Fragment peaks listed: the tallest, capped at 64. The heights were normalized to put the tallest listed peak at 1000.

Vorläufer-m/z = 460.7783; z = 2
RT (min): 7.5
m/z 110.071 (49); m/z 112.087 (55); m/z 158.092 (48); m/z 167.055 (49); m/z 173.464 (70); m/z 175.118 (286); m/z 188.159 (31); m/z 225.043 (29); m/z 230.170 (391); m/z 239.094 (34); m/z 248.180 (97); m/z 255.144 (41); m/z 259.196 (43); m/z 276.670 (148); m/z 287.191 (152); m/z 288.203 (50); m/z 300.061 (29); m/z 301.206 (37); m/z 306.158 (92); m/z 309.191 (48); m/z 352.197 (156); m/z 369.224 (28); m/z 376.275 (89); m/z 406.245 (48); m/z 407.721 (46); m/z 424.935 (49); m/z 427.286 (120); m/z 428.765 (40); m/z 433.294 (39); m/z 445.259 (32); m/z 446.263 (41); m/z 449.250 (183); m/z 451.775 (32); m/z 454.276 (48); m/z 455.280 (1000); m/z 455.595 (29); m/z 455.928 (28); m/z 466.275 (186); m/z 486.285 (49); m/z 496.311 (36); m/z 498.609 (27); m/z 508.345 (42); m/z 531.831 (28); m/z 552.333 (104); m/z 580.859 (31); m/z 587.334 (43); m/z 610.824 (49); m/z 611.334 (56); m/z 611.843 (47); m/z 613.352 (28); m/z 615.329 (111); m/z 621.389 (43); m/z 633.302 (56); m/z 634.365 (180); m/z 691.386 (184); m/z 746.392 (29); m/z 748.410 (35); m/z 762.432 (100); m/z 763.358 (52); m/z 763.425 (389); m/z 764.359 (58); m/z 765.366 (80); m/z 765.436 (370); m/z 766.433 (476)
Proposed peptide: (tmt)-GPAPPPR 95%
Mods: a TMT 6/10/11-plex tag on the N-terminus
Backbone bonds with an ion: 4 of 6
Protein match: Protein transport protein SEC31 (CTHT_0002660, G0RZE3)
Fragment matches: y1 at 175.12; y3 at 369.22; y4 at 466.28; y6 at 634.37; b1 at 287.19; b3 at 455.28; b4 at 552.33; y1-NH3 at 158.09; y2-NH3 at 255.14; y3-NH3 at 352.20; y4-NH3 at 449.25; a1 at 259.20; a3 at 427.29; prec-H2O++ at 451.78; imm. R-NH3 at 112.09; intact tag at 230.17

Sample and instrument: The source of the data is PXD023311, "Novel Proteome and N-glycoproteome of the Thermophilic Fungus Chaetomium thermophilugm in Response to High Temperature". Origin (species): Thermochaetoides thermophila. Conditions of this sample: strain: CGMCC 3.17990; material: mycelium; medium: CCM medium; time: 3 days growth; temperature: 30, 50 and 55 °C mixed in one TMT set; fraction: 7. Digestion protease: trypsin. MS/MS on Q Exactive Plus, fragmentation by HCD.